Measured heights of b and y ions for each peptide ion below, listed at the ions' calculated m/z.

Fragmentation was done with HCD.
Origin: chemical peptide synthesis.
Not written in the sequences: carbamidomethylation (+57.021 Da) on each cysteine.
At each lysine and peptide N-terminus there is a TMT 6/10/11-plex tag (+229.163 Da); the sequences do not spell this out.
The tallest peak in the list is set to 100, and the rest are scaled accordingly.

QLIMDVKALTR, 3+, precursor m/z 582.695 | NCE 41
'175.119' '62' "y1+"
'276.167' '5' "y2+"
'358.229' '59' "b1+"
'409.276' '4' "y5++"
'458.811' '100' "y6++"
'460.288' '14' "y4+"
'471.313' '56' "b2+"
'516.324' '5' "y7++"
'581.844' '9' "y8++"
'584.397' '39' "b3+"
'638.386' '16' "y9++"
'643.899' '39' "b7++"
'679.418' '24' "b8++"
'694.928' '29' "y10++"
'715.437' '12' "b4+"
'735.960' '10' "b9++"
'786.483' '23' "b10++"
'817.546' '6' "y5+"
'830.464' '50' "b5+"
'916.614' '8' "y6+"
'1031.641' '10' "y7+"
'1162.682' '18' "y8+"
'1275.766' '8' "y9+"
'1388.850' '9' "y10+"

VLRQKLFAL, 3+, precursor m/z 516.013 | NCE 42
'132.102' '52' "y1+"
'203.139' '48' "y2+"
'299.716' '48' "b3++"
'329.239' '100' "b1+"
'350.207' '6' "y3+"
'363.745' '10' "b4++"
'442.323' '71' "b2+"
'542.374' '10' "b5++"
'552.858' '16' "y7++"
'598.424' '42' "b3+"
'598.916' '13' "b6++"
'609.400' '32' "y8++"
'672.450' '13' "b7++"
'726.482' '39' "b4+"
'820.549' '13' "y5+"
'948.608' '6' "y6+"

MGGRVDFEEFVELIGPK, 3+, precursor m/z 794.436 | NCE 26
'376.276' '11' "y1+"
'423.229' '24' "b6++"
'473.328' '47' "y2+"
'530.350' '100' "y3+"
'561.284' '5' "b8++"
'625.805' '11' "b9++"
'643.434' '34' "y4+"
'699.340' '11' "b10++"
'748.874' '24' "b11++"
'756.518' '11' "y5+"
'813.395' '55' "b12++"
'869.937' '92' "b13++"
'885.561' '11' "y6+"
'926.479' '87' "b14++"
'954.990' '53' "b15++"
'984.629' '3' "y7+"
'1260.740' '3' "y9+"
'1536.851' '3' "y11+"

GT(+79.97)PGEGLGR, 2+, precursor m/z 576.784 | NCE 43
'175.119' '52' "y1+"
'232.140' '9' "y2+"
'287.192' '26' "b1+"
'343.185' '2' "y7++"
'345.224' '4' "y3+"
'402.246' '55' "y4+"
'468.206' '11' "b2+"
'531.289' '5' "y5+"
'588.310' '6' "y6+"
'622.280' '3' "b4+"
'685.363' '100' "y7+"
'808.344' '3' "b6+"

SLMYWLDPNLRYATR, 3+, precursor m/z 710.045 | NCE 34
'175.119' '4' "y1+"
'317.202' '1' "b1+"
'430.286' '2' "b2+"
'495.778' '100' "y8++"
'561.327' '4' "b3+"
'724.390' '6' "b4+"
'910.469' '2' "b5+"
'1138.580' '13' "b7+"

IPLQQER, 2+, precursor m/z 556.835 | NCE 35
'175.119' '39' "y1+"
'304.162' '3' "y2+"
'343.254' '57' "b1+"
'385.711' '2' "y6++"
'432.220' '3' "y3+"
'440.307' '4' "b2+"
'553.391' '15' "b3+"
'560.279' '4' "y4+"
'673.363' '4' "y5+"
'681.450' '9' "b4+"
'770.416' '100' "y6+"
'809.508' '5' "b5+"
'938.551' '10' "b6+"